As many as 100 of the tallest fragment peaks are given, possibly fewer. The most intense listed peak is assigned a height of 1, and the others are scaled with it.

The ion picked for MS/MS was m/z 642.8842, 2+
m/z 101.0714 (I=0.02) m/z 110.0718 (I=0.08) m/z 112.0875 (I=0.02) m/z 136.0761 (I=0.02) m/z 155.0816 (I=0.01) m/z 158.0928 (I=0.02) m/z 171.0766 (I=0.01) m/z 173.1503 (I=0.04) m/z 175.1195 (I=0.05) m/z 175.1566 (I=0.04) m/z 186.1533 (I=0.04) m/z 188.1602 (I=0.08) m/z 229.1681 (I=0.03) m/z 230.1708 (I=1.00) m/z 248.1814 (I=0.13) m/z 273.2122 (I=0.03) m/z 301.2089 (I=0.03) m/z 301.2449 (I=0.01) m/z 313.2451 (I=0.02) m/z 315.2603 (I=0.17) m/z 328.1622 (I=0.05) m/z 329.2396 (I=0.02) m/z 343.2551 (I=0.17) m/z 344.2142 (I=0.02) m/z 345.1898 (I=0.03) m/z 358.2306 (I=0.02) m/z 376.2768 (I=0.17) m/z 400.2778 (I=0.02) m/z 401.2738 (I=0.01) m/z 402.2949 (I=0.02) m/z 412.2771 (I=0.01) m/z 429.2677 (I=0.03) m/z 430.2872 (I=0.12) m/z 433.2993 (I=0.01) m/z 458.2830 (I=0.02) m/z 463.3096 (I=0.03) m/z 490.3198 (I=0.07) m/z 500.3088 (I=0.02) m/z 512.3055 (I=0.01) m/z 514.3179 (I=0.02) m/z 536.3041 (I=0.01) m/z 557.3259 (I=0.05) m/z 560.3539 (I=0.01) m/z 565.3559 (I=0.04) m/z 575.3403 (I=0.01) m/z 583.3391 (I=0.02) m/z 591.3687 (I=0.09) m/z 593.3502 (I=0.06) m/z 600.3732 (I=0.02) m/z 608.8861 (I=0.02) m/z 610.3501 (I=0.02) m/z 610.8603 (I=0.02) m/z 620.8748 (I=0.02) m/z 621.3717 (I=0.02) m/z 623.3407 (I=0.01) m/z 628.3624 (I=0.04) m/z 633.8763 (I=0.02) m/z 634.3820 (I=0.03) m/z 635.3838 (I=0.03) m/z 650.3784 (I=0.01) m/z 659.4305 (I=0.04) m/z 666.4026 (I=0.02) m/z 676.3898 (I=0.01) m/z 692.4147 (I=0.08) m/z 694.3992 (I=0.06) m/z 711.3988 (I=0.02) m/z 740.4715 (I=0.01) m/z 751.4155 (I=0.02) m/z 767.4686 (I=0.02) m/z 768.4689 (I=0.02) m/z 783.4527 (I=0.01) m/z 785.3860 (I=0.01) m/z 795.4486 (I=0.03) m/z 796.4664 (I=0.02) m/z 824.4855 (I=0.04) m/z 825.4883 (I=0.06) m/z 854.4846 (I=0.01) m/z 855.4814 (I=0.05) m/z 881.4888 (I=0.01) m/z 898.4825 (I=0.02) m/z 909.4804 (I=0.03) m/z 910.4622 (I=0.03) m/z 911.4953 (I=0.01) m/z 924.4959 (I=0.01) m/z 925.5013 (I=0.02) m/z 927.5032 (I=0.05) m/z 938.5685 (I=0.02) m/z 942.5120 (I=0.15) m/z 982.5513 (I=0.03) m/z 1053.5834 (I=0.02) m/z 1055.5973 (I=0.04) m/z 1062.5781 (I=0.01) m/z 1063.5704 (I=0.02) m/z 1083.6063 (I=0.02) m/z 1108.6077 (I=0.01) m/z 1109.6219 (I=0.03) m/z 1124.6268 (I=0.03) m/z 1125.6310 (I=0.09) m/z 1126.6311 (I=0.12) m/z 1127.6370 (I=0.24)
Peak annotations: {"y1 +K(tmt)": 376.2768, "y2 +N": 490.3198, "y3 +T": 591.3687, "y4 +T": 692.4147, "y5 +Y": 855.4814, "y6 +S": 942.5120, "b1 +(tmt)-I": 343.2551, "b2 +S": 430.2872, "b3 +Y": 593.3502, "b4 +T": 694.3992, "b5 +T": 795.4486, "y6-H2O": 924.4959, "b2-H2O": 412.2771, "b3-H2O": 575.3403, "b4-H2O": 676.3898, "a1": 315.2603, "a2": 402.2949, "a3": 565.3559, "a4": 666.4026, "precursor-H2O 2+": 633.8763, "immonium Y": 136.0761, "cleaved tag": 230.1708, "precursor-H2O 2+ isotope": 634.3820}
Potential peptides:
* (tmt)-ISYTTNK(tmt), confident
Modified residues: a TMT 6/10/11-plex tag on the N-terminus and a TMT 6/10/11-plex tag on K7
Error: +3.7 ppm
Explained intensity: 50%
Backbone bonds with an ion: 6 of 6
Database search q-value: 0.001
Protein: Cell division control protein 42 homolog (CDC42, P60953)
Precursor neutral mass: 1283.754 Da
Specificity: one end was not made by the enzyme

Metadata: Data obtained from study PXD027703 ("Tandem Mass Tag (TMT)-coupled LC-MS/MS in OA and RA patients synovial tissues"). Material from Homo sapiens was analysed. Experimental condition: run type: fraction series; material: synovial tissue; mixed groups: rheumatoid arthritis pools and osteoarthritis pools; extract: high pH reversed-phase peptide fraction. The digestion used trypsin. Precursors were fragmented using HCD; instrument: Q Exactive.